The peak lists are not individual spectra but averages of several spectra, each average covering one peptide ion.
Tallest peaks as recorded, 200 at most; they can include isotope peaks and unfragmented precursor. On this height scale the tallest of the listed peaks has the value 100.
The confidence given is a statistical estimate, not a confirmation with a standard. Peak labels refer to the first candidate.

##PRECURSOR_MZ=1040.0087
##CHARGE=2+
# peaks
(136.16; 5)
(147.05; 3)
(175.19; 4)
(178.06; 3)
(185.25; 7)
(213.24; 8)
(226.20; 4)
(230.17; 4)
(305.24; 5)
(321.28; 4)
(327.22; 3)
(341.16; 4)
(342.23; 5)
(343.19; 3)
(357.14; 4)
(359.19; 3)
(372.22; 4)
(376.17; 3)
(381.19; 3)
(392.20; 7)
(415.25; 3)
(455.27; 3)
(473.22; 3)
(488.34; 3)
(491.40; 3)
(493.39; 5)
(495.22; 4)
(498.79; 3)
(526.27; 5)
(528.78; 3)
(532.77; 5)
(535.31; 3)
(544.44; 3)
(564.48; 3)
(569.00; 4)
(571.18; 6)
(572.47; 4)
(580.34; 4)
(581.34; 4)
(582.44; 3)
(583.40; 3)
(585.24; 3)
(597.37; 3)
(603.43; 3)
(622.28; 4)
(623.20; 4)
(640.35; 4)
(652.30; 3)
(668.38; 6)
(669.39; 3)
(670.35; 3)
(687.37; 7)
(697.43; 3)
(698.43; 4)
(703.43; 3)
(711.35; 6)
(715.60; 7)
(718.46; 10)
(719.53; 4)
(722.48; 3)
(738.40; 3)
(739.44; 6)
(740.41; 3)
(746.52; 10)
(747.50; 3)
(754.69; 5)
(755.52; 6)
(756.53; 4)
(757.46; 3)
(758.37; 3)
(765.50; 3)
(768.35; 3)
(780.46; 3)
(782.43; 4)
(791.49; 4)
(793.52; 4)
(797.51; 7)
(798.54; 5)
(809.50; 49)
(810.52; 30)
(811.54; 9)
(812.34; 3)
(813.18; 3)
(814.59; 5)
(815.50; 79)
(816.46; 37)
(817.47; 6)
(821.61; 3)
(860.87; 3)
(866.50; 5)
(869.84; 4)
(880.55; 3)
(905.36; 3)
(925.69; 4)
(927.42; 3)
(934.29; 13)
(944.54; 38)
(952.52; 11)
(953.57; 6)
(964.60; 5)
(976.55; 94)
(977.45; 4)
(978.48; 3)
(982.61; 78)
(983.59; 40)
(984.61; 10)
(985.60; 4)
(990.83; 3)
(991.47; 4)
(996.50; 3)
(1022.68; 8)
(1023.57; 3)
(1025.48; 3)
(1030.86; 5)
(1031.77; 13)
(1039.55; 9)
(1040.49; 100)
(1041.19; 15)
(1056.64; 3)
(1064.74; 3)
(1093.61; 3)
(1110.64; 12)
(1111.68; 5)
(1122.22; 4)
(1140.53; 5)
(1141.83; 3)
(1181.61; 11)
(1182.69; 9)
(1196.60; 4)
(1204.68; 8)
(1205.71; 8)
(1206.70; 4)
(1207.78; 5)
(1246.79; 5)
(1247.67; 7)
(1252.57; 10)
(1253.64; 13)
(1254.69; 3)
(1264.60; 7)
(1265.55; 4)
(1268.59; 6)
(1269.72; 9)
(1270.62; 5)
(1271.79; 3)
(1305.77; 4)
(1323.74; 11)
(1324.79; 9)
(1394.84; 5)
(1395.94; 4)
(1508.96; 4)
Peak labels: 185.25 is a2, 213.24 is b2, 321.28 is y3, 342.23 is b3, 392.20 is y4, 493.39 is y5, 668.38 is b6-NH3, 669.39 is b6-NH3 isotope, 718.46 is y7, 719.53 is y7 isotope, 738.40 is b7-H2O, 739.44 is b7-NH3, 740.41 is b7-NH3 isotope, 797.51 is y8-H2O, 809.50 is b8-H2O, 810.52 is b8-H2O isotope, 815.50 is y8, 816.46 is y8 isotope, 880.55 is b9-H2O, 934.29 is y19^2, 952.52 is y9, 953.57 is y9 isotope, 1022.68 is b11-H2O or y10-NH3, 1093.61 is y11-NH3, 1110.64 is y11, 1111.68 is y11 isotope, 1181.61 is y12, 1182.69 is y12 isotope, 1247.67 is b13-NH3, 1252.57 is y13, 1264.60 is b13, 1265.55 is b13 isotope, 1305.77 is y14-H2O, 1323.74 is y14, 1324.79 is y14 isotope, 1394.84 is y15, 1395.94 is y15 isotope
First choice: VLENDNAAAAASHPPQTASSK (near certain)
Modified residues: none; Cleavages seen: 13 of 20; Order not fixed by the main ion series: V1-L2, N4-N6, A11-S12, P15-Q16, S19-K21

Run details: The sample was taken from Zea mays. Peptides were fragmented with HCD. Fragment tolerance: 0.5 m/z.